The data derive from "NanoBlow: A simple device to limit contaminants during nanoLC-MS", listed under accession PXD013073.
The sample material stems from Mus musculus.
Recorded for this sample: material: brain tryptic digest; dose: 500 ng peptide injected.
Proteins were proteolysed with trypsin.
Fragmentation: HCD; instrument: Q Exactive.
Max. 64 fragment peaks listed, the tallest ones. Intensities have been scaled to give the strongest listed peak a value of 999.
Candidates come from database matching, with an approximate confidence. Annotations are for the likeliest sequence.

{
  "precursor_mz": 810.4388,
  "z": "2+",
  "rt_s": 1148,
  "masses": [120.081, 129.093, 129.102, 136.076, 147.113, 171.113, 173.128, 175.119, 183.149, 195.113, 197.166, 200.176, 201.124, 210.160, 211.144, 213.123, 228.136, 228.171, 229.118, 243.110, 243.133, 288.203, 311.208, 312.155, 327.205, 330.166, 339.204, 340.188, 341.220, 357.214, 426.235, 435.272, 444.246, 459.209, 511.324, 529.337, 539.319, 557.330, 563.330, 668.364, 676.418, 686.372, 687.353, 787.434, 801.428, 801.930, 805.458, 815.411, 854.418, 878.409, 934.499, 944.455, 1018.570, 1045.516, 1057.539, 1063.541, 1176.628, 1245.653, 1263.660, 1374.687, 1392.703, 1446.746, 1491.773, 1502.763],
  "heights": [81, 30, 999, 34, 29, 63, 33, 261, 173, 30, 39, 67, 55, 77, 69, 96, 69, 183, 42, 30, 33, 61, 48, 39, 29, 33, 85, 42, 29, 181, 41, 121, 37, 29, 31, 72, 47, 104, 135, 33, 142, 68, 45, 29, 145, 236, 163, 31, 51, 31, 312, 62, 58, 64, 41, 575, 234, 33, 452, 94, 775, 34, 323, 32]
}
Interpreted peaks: 175.119 is y_1 +R | 288.203 is y_2 +L | 435.272 is y_3 +F | 563.330 is y_4 +Q | 676.418 is y_5 +I | 805.458 is y_6 +E | 934.499 is y_7 +E | 1063.541 is y_8 +E | 1176.628 is y_9 +L | 1263.660 is y_10 +S | 1392.703 is y_11 +E | 1491.773 is y_12 +V | 228.171 is b_2 +KV | 357.214 is b_3 +E | 444.246 is b_4 +S | 557.330 is b_5 +L | 686.372 is b_6 +E | 815.411 is b_7 +E | 944.455 is b_8 +E | 1057.539 is b_9 +I | 1245.653 is y_10-H2O | 1374.687 is y_11-H2O | 210.160 is b_2-H2O | 211.144 is b_2-NH3 | 339.204 is b_3-H2O | 340.188 is b_3-NH3 | 426.235 is b_4-H2O | 539.319 is b_5-H2O | 668.364 is b_6-H2O | 200.176 is a_2 | 529.337 is a_5 | 801.428 is prec-H2O^2+ | 801.930 is prec-NH3^2+ | 173.128 is internal SL-CO | 201.124 is internal SL | 229.118 is internal VE | 243.133 is internal LE | 312.155 is internal ESL-H2O | 330.166 is internal ESL | 459.209 is internal ESLE | 120.081 is imm(F)
Leading candidate: KVESLEEEIQFLR [0.99]
Modified residues: none; Chemical formula: C72H118N18O24; Mass error: +4.0 ppm; Bond coverage: 12 of 12; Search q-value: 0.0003; Source protein: Glial fibrillary acidic protein (Gfap, P03995); Position in protein: 186-198; Residues whose order the peaks leave open: none